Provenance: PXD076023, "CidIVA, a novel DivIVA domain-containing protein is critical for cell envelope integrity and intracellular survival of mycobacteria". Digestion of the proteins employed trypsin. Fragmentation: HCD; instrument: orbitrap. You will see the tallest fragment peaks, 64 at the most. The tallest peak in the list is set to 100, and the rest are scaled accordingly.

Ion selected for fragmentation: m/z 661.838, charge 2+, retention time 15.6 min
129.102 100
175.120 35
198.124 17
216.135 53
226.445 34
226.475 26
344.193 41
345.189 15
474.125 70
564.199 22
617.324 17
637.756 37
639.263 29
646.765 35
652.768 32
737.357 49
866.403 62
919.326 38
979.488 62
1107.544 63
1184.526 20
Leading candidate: SKQIEFNETAR, probability 99%
Mods: none; Calculated monoisotopic mass: 1321.6626 Da; Matched intensity: 45%; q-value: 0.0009; Neutral mass: 1321.661 Da
Ion assignments: 1107.544 is y9, 866.403 is y7, 979.488 is y8, 216.135 is b2, 737.357 is y6, 344.193 is b3, 175.120 is y1, 198.124 is b2-H2O